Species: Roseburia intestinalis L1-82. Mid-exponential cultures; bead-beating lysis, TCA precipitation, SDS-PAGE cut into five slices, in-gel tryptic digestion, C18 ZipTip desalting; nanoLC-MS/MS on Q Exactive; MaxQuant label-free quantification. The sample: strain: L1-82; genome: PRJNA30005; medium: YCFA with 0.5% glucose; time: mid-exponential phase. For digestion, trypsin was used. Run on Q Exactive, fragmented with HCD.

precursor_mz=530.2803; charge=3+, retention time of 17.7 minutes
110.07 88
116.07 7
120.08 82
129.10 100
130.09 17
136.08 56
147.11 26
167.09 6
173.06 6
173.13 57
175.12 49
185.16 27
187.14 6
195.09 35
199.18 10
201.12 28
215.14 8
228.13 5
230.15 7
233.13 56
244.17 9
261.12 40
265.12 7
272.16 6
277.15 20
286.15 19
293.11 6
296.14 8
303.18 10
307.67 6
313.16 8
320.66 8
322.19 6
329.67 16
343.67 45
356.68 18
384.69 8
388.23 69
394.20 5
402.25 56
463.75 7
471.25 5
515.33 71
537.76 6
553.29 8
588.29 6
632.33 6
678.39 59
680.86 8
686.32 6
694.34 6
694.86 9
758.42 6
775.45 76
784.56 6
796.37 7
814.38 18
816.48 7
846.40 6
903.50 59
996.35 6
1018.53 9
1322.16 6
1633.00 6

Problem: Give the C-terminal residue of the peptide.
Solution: The residue is arginine (R).

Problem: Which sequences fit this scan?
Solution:
* HGTKFN(+0.98)GAPYIVQR: 98%

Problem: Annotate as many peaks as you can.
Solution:
110.07  Imm-H
120.08  Imm-F
136.08  Imm-Y
167.09  a2
173.06  int(N(+0.98)G)
175.12  y1
195.09  b2
228.13  int(VQ)
230.15  int(TK)
233.13  int(PY-CO)
261.12  int(PY)
277.15  b5-H2O²⁺
286.15  b5²⁺
296.14  b3
303.18  y2
343.67  b6²⁺
388.23  y6²⁺
402.25  y3
515.33  y4
537.76  b10²⁺
553.29  b5-H2O
678.39  y5
686.32  b6
758.42  y6-NH3
775.45  y6
796.37  b8-H2O
814.38  b8
903.50  y8
1018.53  y9